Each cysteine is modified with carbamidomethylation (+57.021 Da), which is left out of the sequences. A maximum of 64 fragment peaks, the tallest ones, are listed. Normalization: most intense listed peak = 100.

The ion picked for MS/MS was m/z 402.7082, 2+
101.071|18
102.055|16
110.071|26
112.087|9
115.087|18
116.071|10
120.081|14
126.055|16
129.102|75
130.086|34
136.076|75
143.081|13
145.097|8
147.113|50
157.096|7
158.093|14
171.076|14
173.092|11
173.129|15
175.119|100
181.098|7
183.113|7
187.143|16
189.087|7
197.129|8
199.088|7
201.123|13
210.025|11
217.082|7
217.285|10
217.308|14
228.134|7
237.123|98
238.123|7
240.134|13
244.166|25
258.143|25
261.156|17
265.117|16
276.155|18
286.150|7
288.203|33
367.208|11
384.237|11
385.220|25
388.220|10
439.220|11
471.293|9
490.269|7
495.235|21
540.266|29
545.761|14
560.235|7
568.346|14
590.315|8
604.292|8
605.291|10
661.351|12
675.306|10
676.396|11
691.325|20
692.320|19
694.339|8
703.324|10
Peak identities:
129.102 → y1-H2O
130.086 → y1-NH3
147.113 → y1
173.129 → a2
183.113 → b2-H2O
201.123 → b2
261.156 → y2
604.292 → y5
691.325 → y6
First choice: LSDLDNK, probability 0.70; else LSQEAEK, probability 0.20
Neutral mass: 803.402 Da

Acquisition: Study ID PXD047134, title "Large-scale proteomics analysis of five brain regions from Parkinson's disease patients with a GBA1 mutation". The biological material was derived from Homo sapiens. Sample conditions: material: brain tissue; clinical group: idiopathic Parkinson's disease. enzyme=trypsin. Tandem mass spectra were obtained on Q Exactive HF by means of HCD fragmentation.